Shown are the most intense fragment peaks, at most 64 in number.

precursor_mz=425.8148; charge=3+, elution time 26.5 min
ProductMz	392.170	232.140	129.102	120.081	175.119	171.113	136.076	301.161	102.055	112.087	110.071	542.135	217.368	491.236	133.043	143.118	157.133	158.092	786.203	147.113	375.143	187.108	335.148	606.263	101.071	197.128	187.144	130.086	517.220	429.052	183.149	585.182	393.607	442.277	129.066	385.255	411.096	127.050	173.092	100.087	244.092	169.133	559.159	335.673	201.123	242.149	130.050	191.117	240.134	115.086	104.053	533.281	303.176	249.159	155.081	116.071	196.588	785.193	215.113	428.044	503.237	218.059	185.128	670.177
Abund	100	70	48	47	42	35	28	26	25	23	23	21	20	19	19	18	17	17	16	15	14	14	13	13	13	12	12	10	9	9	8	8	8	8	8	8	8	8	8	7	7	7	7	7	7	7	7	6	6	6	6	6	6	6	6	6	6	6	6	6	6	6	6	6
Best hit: LGADMEDVC[+57.0215]GR with an iron(III) ion in place of three protons (+52.911 Da) (unlocalised)
Estimated probability: 90%
Protein match: Apolipoprotein E (APOE, P02649)
Measured neutral mass: 1274.423 Da
Matched peaks: y3 = 392.17, y2 = 232.14, y1 = 175.12, b2 = 171.11, imm. E = 102.06, imm. R-NH3 = 112.09, y4 = 491.24, imm. C(cam) = 133.04, a2 = 143.12, y1-NH3 = 158.09, y3-NH3 = 375.14, y5 = 606.26, b3 = 242.15, imm. M = 104.05, y3 2+ = 196.59, b7 = 785.19, y2-NH3 = 215.11, int. GAD[+52.9115]M = 428.04, b6 = 670.18

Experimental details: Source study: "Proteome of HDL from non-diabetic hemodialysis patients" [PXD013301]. Taxon: Homo sapiens. Digestion protease: trypsin. Spectrometer: Q Exactive.